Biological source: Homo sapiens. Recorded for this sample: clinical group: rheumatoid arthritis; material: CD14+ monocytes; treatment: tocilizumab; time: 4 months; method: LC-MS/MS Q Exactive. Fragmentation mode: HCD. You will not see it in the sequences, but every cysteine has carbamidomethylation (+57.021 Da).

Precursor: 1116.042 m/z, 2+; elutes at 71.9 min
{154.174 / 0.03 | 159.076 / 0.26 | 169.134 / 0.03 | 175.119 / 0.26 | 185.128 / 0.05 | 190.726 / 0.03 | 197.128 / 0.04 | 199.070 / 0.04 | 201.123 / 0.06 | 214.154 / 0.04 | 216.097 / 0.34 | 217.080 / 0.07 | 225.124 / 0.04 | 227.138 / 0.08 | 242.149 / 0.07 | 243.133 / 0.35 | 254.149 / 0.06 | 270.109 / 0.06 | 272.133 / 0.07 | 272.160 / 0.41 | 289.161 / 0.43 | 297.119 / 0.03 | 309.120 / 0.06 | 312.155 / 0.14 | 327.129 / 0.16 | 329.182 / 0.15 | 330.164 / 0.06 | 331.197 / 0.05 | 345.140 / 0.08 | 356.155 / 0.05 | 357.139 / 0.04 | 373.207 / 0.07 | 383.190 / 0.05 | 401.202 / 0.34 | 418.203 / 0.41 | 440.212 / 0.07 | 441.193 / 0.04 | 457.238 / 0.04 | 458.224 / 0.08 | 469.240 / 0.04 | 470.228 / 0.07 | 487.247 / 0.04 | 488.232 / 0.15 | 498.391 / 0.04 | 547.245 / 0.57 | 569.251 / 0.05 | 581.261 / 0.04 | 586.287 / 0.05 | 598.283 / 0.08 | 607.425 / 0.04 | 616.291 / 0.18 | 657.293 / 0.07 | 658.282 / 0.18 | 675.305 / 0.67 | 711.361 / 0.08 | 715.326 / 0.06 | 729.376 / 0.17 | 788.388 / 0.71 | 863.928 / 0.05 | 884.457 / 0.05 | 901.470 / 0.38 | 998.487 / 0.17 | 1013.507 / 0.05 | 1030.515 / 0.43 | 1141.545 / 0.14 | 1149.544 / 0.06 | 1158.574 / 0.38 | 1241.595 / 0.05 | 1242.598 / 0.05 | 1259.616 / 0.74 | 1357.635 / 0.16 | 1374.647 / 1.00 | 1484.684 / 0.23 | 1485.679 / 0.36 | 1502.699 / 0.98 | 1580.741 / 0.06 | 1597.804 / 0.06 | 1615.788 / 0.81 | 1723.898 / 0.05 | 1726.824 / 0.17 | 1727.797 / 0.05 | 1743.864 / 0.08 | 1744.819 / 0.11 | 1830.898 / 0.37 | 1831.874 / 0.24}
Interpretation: SALESQLQDTQELLQEENR
Confidence: confident, 99%
Modifications: none; Molecular formula: C91H151N27O38; Calculated monoisotopic mass: 2230.0713 Da; Share of listed intensity explained: 83%; Neutral mass: 2230.069 Da
Fragment annotation:
1374.647: y11
1502.699: y12
1615.788: y13
1259.616: y10
788.388: y6
675.305: y5
547.245: y4
1030.515: y8
289.161: y2
272.160: b3
418.203: y3
1158.574: y9
901.470: y7
1485.679: y12-NH3
243.133: internal LE
216.097: internal SQ
401.202: b4
175.119: y1
159.076: b2
1484.684: y12-H2O
658.282: y5-NH3
616.291: b6
1726.824: y14-NH3
729.376: b7
327.129: internal ESQ-H2O
488.232: b5
329.182: internal SQL
312.155: internal LES-H2O
1141.545: y9-NH3
345.140: internal ESQ
598.283: b6-H2O
458.224: internal LESQ
711.361: b7-H2O
242.149: internal QL
373.207: a4
272.133: y2-NH3
470.228: b5-H2O
657.293: y5-H2O
217.080: internal ES
254.149: b3-H2O
330.164: internal LES
185.128: internal AL
383.190: b4-H2O
1242.598: y10-NH3
457.238: internal SQLQ
225.124: internal LE-H2O
199.070: internal ES-H2O
214.154: internal QL-CO